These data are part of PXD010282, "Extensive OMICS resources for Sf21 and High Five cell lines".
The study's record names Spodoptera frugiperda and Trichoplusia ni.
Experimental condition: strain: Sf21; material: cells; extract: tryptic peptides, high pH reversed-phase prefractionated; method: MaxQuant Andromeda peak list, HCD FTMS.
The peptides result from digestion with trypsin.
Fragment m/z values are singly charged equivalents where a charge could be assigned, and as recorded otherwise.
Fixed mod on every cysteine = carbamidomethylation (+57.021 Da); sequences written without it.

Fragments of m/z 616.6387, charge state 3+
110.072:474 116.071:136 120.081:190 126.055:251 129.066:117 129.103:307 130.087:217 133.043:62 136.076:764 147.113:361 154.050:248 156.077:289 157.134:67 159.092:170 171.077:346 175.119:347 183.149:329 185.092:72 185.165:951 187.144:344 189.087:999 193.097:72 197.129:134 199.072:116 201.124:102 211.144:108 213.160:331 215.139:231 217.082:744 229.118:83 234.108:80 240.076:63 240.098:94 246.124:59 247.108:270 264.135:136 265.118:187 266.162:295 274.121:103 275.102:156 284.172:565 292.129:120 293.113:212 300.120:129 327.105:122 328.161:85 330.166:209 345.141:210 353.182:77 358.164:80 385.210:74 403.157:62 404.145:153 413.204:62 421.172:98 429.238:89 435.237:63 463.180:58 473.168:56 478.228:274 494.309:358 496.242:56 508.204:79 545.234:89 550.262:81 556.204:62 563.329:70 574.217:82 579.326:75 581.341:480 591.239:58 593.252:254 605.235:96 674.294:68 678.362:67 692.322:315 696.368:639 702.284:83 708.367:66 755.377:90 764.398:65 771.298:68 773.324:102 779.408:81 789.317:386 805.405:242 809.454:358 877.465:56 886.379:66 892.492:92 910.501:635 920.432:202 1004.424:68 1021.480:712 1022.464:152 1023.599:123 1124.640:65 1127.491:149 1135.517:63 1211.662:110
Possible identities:
  SEQYESTLTIDSPIHK: 0.99
Modifications: none
Calculated monoisotopic mass: 1846.8949 Da
Matched intensity: 43%
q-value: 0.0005
Protein match: tRNA-uridine aminocarboxypropyltransferase 1 (LOC118262407, A0A2H1WVS0)
Residues: 246-261
Protein's organism: Spodoptera frugiperda
Residues the ladder does not order: S1-E2, T7-L8, P13-I14
Labelled peaks: 189.087 [a2+]; 136.076 [Y immonium]; 217.082 [b2+]; 696.368 [y6+]; 910.501 [y8+]; 284.172 [y2+]; 581.341 [y5+]; 110.072 [H immonium]; 147.113 [y1+]; 494.309 [y4+]; 809.454 [y7+]; 129.103 [y1-H2O+]; 266.162 [y2-H2O+]; 130.087 [y1-NH3+]; 345.141 [b3+]; 330.166 [int TID]; 300.120 [int DSP]; 199.072 [b2-H2O+]; 1211.662 [y11+]; 421.172 [int EQY]; 892.492 [y8-H2O+]; 508.204 [b4+]; 563.329 [y5-H2O+]; 678.362 [y6-H2O+]; 1124.640 [y10+]; 435.237 [int SPIH]; 1135.517 [b10-NH3+]; 413.204 [int IDSP]